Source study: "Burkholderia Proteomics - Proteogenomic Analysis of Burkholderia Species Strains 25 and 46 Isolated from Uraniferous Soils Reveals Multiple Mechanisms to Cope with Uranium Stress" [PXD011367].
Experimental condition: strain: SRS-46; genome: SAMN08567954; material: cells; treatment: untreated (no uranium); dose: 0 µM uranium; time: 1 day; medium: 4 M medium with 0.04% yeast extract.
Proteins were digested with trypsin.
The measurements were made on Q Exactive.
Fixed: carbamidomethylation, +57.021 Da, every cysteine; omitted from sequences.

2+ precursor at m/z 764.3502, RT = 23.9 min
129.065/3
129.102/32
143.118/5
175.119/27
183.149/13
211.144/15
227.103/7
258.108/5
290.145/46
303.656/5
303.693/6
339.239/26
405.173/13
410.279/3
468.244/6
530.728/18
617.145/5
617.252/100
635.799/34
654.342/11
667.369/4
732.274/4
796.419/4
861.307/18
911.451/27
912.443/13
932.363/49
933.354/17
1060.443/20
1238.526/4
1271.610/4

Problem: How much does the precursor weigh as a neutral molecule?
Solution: 1526.686 Da; that is (m/z − 1.00728) times 2.

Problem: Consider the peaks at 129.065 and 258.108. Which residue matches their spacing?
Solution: A gap of 129.043 fits glutamate (E), residue mass 129.043.

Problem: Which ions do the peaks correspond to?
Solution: y1 (175.119), y2 (290.145), y3 (405.173), y5 (617.252), y8 (932.363), y9 (1060.443), y9^2+ (530.728), y11^2+ (635.799), b2 (129.065), b3 (258.108), b5 (468.244), b7 (667.369), b9 (911.451), internal PL-CO (183.149), internal PL (211.144), internal EP (227.103), internal PLK (339.239), internal PLKA (410.279), internal PLKADE (654.342)

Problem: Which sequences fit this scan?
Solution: AGEPLKADEPDDDR
P(correct): 95%

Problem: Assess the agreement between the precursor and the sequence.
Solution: We calculate m/z 764.3497, so the error is +0.6 ppm.

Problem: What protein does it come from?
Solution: Integration host factor subunit beta (ihfB, A0A1R1J4A4, Burkholderia ubonensis), residues 94 to 107.

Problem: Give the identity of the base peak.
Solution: Peak m/z 617.252 -> y5: the last 5 residues (PDDDR), charge 1+.

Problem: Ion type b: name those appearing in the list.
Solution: b2, b3, b5, b7 and b9.